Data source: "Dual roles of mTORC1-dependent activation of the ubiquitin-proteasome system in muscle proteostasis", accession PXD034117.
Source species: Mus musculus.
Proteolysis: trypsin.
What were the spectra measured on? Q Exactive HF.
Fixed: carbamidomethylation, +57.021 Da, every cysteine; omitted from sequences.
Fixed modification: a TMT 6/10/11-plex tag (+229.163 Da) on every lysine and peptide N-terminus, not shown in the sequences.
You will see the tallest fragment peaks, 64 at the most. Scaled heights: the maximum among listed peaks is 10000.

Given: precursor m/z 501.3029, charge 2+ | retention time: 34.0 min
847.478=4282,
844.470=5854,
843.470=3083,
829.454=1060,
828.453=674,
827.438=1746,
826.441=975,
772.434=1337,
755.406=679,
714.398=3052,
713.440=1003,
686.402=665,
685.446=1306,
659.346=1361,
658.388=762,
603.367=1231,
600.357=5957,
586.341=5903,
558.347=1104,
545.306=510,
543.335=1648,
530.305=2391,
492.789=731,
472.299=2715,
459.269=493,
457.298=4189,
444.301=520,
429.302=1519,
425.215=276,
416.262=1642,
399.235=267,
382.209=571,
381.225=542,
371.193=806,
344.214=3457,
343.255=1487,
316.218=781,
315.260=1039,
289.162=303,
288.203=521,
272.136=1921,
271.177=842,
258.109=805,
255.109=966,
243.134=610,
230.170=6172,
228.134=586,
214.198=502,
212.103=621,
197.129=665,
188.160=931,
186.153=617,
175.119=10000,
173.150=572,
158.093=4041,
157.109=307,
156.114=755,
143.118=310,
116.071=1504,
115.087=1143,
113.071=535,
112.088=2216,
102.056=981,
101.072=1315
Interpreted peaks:
175.119 → y1 +R
289.162 → y2 +N
459.269 → y4 +GL
530.305 → y5 +A
659.346 → y6 +E
343.255 → b1 +L
472.299 → b2 +E
543.335 → b3 +A
600.357 → b4 +G
713.440 → b5 +L
157.109 → y1-H2O
158.093 → y1-NH3
272.136 → y2-NH3
315.260 → a1
444.301 → a2
685.446 → a5
492.789 → precursor-NH3++
258.109 → int EAG
371.193 → int EAGL
102.056 → immonium E
112.088 → immonium R-NH3
230.170 → cleaved tag
Candidates, best first:
1) LEAGLNR, probability 0.99
PTMs: only the fixed ones
Calculated mass: 1000.5868 Da
Error: +4.4 ppm
Precursor neutral mass: 1000.591 Da
Stretches of unproven order: none